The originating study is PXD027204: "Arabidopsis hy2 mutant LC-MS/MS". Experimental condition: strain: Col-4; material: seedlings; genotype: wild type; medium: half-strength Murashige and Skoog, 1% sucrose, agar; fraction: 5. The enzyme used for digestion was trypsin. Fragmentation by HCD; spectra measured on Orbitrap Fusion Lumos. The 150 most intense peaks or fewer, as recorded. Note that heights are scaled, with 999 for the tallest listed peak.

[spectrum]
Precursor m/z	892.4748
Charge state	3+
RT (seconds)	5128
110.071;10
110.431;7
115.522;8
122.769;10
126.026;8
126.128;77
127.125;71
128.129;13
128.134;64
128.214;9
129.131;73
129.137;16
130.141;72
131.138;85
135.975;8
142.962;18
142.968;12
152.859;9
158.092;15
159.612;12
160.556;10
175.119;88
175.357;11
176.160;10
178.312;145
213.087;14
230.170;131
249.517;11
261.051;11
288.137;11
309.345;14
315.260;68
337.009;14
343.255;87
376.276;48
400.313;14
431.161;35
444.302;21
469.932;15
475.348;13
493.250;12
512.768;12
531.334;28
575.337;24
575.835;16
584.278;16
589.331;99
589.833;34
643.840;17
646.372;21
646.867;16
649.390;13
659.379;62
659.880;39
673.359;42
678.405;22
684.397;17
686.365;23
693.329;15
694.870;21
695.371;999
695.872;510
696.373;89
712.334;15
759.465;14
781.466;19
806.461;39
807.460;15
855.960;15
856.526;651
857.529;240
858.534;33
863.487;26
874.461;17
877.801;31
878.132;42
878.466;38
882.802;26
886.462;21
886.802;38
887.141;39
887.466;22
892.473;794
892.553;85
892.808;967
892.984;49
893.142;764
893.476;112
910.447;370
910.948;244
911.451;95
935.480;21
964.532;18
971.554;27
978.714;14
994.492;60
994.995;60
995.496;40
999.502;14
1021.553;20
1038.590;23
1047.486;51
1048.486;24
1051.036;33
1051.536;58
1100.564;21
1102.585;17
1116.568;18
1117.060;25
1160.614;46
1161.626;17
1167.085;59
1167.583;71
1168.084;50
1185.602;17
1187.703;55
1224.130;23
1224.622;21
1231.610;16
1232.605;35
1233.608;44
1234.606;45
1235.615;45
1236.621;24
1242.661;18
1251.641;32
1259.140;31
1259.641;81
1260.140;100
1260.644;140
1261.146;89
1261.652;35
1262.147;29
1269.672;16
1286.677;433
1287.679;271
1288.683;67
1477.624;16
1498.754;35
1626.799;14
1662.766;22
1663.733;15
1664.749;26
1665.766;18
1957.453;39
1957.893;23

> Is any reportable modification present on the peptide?
Yes, this peptide carries a TMT 6/10/11-plex tag on the N-terminus.

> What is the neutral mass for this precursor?
2674.403 Da [(m/z − 1.00728) × 3].

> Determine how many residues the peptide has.
It contains 23 residues.

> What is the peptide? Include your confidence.
[TMT6plex]-ITSFQGTGRPDPSMDPALVTSLR (99%)

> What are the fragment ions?
126.128 is reporter ion, 127.125 is reporter ion, 128.129 is reporter ion, 128.134 is reporter ion, 129.131 is reporter ion, 129.137 is reporter ion, 130.141 is reporter ion, 131.138 is reporter ion, 158.092 is y1-NH3+, 175.119 is y1+, 213.087 is int PD, 230.170 is tag ion, 315.260 is a1+, 343.255 is b1+, 431.161 is int DPSM, 444.302 is b2+, 531.334 is b3+, 589.331 is b9++, 589.833 is b9++ M+1, 643.840 is y12++, 678.405 is b4+, 686.365 is b11-H2O++, 695.371 is b11++, 695.872 is b11++ M+1, 696.373 is b11++ M+2, 759.465 is y7+, 806.461 is b5+, 807.460 is b5+ M+1, 856.526 is y8+, 857.529 is y8+ M+1, 858.534 is y8+ M+2, 863.487 is b6+, 886.462 is parent-H2O+++, 886.802 is parent-NH3+++, 887.141 is parent-NH3+++ M+1, 892.473 is parent+++, 892.808 is parent+++ M+1, 893.142 is parent+++ M+2, 893.476 is parent+++ M+3, 910.447 is b15++, 910.948 is b15++ M+1, 911.451 is b15++ M+2, 935.480 is y18++, 964.532 is b7+, 971.554 is y9+, 994.492 is b17++, 994.995 is b17++ M+1, 995.496 is b17++ M+2, 999.502 is y19++, 1021.553 is b8+, 1051.036 is b18++, 1051.536 is b18++ M+1, 1100.564 is b19++, 1102.585 is y10+, 1116.568 is y21++, 1117.060 is y21++ M+1, 1167.085 is y22++, 1167.583 is y22++ M+1, 1168.084 is y22++ M+2, 1185.602 is b21-H2O++, 1286.677 is y12+, 1287.679 is y12+ M+1, 1288.683 is y12+ M+2, 1498.754 is y14+